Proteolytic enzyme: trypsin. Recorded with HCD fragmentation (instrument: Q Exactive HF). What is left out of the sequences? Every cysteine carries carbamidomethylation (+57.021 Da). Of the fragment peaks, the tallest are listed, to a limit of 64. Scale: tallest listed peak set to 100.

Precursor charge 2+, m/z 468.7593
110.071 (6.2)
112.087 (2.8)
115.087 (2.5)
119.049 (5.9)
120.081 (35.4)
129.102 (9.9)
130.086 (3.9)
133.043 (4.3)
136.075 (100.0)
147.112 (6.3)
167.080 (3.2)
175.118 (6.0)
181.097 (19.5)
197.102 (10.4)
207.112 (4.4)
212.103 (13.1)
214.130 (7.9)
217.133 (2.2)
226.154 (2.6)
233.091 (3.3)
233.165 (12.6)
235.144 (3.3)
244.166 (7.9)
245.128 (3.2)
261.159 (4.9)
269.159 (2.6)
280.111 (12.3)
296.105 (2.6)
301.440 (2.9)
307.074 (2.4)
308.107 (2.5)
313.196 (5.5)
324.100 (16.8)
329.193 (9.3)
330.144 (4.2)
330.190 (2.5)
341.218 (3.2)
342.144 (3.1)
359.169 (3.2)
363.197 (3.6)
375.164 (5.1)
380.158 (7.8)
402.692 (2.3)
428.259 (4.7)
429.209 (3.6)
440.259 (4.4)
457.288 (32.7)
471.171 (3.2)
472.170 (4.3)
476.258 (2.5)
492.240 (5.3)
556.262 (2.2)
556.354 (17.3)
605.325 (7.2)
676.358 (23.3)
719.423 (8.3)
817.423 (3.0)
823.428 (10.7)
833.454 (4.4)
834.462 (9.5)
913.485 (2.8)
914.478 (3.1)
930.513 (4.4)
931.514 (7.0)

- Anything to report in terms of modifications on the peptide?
  Negative.

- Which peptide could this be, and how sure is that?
  IFAIESTR
Probability correct: 0.99
Other contenders: none in contention

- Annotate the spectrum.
    120.08 F immonium
  676.36 y6
  233.17 a2
  823.43 y7
  605.33 y5
  175.12 y1
  492.24 y4
  261.16 b2
  363.20 y3
  112.09 R-NH3 immonium
Probably co-isolated: YCFPNYVGRPK (3+, m/z 467.56): y1 147.11, y2 244.17, b2 324.10, y4 457.29, b3 471.17, y5 556.35, y7 833.45, y8 930.51